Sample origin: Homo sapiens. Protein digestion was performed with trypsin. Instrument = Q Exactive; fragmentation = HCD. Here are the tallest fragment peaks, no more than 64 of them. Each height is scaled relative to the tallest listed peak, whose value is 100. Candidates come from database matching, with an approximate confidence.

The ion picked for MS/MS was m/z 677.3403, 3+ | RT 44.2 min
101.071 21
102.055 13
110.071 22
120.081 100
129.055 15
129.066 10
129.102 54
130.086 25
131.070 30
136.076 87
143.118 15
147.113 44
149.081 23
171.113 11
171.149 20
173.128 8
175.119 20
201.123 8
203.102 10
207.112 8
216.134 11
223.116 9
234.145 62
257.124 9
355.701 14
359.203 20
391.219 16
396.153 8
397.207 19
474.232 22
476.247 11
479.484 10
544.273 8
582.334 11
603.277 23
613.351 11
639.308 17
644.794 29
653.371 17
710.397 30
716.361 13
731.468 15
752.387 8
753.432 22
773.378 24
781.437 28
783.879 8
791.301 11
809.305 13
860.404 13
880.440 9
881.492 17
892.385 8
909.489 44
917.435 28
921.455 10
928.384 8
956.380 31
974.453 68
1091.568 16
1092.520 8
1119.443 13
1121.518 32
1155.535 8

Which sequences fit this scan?
GRPASLAGAQFGGSGLEDRPS, almost certain

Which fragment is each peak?
immonium F = 120.081, y10+ = 974.453, b10+ = 909.489, y11+ = 1121.518, b8+ = 710.397, b9+ = 781.437, y9+ = 917.435, y7+ = 773.378, y5+ = 603.277, y4+ = 474.232, a9+ = 753.432, immonium Q = 101.071, y3+ = 359.203, b7+ = 653.371, a10+ = 881.492, b9++ = 391.219, b8++ = 355.701, y8+ = 860.404, immonium E = 102.055, y6+ = 716.361, b6+ = 582.334, y2+ = 203.102, int(GAQ) = 257.124

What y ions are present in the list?
y2, y3, y4, y5, y6, y7, y8, y9, y10 and y11.

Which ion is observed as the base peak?
m/z 120.081 is immonium F: the immonium ion of phenylalanine.

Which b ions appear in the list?
b6, b7, b8, b9 and b10.